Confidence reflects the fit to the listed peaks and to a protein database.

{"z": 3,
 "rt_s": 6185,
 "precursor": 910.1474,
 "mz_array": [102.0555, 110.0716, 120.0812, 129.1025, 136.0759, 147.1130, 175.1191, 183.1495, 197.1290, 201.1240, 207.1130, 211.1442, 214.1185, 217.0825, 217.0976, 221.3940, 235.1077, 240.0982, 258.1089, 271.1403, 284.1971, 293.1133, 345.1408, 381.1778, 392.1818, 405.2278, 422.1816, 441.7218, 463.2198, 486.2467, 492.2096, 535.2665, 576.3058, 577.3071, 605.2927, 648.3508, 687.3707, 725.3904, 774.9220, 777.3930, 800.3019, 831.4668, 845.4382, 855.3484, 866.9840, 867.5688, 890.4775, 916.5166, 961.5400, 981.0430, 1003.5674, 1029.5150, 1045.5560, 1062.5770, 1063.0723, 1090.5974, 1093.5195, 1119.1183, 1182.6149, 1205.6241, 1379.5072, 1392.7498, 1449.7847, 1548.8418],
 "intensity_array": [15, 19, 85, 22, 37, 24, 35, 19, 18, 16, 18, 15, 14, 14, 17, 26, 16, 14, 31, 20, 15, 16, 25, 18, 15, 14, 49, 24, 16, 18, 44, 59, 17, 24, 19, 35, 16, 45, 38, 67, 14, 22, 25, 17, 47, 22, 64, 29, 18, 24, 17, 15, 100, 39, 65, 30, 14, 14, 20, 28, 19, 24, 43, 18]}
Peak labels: E immonium (102.06) | H immonium (110.07) | F immonium (120.08) | Y immonium (136.08) | y1+ (175.12) | PI-CO internal (183.15) | a2+ (207.11) | PI internal (211.14) | SE internal (217.08) | b2-H2O+ (217.10) | b2+ (235.11) | EQ-H2O internal (240.10) | EQ internal (258.11) | VAI internal (284.20) | YE internal (293.11) | SEQ internal (345.14) | YEV internal (392.18) | y3+ (405.23) | YEVA internal (463.22) | b4+ (492.21) | b5+ (605.29) | y11++ (648.35) | y13++ (725.39) | y14++ (774.92) | y15++ (831.47) | y16++ (866.98) | y17++ (916.52) | y18++ (981.04) | y9+ (1045.56) | y19++ (1062.58) | y19++ 13C (1063.07) | y20++ (1119.12) | y10+ (1182.61) | y12+ (1392.75) | y13+ (1449.78) | y14+ (1548.84)
Proposed peptide: FSEQIYEVAIVGPIHPGMELLMVR 99%
Modifications: none
Molecular formula: C125H198N30O34S2
Mass error: +2.8 ppm
Share of listed intensity explained: 60%
Backbone bonds with an ion: 15 of 23
Protein match: Protocadherin Fat 2 (FAT2, Q9NYQ8)
Location: 1872-1895
Precursor neutral mass: 2727.420 Da
Stretches of unproven order: F1-S2, E3-Q4, P16-L21, M22-V23

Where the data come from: The biological material was derived from Homo sapiens. Recorded for this sample: material: bladder tissue; method: LC-MS/MS, Q Exactive HF. Proteolysis was carried out with trypsin. Fragmentation = HCD.